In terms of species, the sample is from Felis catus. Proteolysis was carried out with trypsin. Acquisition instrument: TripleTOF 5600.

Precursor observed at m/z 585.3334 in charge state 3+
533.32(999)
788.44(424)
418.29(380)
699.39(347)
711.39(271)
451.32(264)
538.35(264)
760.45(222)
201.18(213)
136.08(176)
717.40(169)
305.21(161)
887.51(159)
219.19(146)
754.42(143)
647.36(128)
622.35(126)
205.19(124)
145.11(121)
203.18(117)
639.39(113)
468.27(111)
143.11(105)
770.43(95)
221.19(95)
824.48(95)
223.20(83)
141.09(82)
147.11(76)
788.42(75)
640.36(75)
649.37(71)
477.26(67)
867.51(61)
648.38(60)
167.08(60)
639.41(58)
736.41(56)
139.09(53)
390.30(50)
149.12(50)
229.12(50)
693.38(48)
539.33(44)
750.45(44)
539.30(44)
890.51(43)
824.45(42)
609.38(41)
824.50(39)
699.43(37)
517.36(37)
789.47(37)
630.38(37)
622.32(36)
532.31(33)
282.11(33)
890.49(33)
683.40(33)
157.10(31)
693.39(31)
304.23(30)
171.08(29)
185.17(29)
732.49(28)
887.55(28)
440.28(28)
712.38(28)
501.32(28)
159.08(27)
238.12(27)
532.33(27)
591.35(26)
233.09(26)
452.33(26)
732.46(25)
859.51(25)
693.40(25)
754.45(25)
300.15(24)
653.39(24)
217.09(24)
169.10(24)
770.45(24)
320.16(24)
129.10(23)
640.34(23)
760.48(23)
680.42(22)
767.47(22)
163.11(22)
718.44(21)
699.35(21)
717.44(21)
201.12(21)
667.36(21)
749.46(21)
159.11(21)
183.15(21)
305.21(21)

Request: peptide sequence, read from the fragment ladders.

Neutral precursor mass: 1752.978 Da, from m/z 585.3334 at charge 3+.

y ions: C-terminus first, starting mass water plus a proton (19.018):
y1 451.32: +432.30 = K(+304.21)
y2 538.35: +87.03 = S
y3 639.39: +101.04 = T
y4 754.42: +115.03 = D
y5 867.51: +113.09 = L/I
How far from the last y ion to MH+? 886.48 = a gap that this step does not resolve

b series from the N-terminal end, starting value H+ (1.007):
b1 418.29: +417.28 = L/I with the terminal +304.21
b2 533.32: +115.03 = D
b3 630.38: +97.06 = P
b4 717.40: +87.02 = S
b5 788.44: +71.04 = A
b6 887.51: +99.07 = V

Matched peptide: [iTRAQ8plex]-LDPSAVLDTSK[iTRAQ8plex]. Calculated mass: 1753.008 Da. The steps do not tell L from I, so the letters chosen there are not shown by the ladders.

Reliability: probable
Ions assigned:
451.32,y1 +K[iTRAQ8plex]
538.35,y2 +S
639.39,y3 +T
754.42,y4 +D
867.51,y5 +L
418.29,b1 +[iTRAQ8plex]-L
533.32,b2 +D
630.38,b3 +P
717.40,b4 +S
788.44,b5 +A
887.51,b6 +V
736.41,y4-H2O
699.39,b4-H2O
770.43,b5-H2O
390.30,a1
760.45,a5
859.51,a6
159.08,internal SA
305.21,cleaved tag